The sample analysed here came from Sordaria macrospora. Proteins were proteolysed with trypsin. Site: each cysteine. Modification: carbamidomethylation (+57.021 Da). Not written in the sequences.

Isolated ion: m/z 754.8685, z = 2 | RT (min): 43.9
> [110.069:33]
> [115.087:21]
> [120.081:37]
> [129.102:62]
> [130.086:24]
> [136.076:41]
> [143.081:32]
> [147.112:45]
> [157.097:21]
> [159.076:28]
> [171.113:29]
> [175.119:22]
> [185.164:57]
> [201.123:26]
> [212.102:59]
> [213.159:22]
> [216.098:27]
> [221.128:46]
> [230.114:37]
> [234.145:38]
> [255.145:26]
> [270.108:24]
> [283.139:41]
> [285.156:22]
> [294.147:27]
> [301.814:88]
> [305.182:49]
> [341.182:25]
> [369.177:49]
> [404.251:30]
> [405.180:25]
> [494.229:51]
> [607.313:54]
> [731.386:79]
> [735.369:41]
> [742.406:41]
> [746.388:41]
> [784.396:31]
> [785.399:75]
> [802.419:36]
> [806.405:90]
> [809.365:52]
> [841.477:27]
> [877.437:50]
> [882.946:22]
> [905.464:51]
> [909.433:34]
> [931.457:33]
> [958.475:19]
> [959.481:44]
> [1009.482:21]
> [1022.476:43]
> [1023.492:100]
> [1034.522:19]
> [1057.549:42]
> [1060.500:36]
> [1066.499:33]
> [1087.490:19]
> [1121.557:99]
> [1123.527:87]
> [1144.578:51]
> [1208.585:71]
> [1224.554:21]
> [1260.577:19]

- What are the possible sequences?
  AASASSEVAQLAEM[+15.9949]K (near certain)

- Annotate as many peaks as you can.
  115.087 is a2, 129.102 is y1-H2O, 130.086 is y1-NH3, 143.081 is b2, 147.112 is y1, 212.102 is b3-H2O, 230.114 is b3, 283.139 is b4-H2O, 294.147 is y2, 405.180 is y3-H2O, 494.229 is y4, 607.313 is y5, 735.369 is y6, 742.406 is y7-CH4SO, 806.405 is y7, 841.477 is y8-CH4SO, 905.464 is y8, 1034.522 is y9, 1057.549 is y10-CH4SO, 1121.557 is y10, 1144.578 is y11-CH4SO, 1208.585 is y11

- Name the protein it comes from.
  DNA mismatch repair protein HSM3 N-terminal domain-containing protein (SMACR_09050, A0A8S8ZKG2), residues 117 to 131.

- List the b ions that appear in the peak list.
  b2 and b3.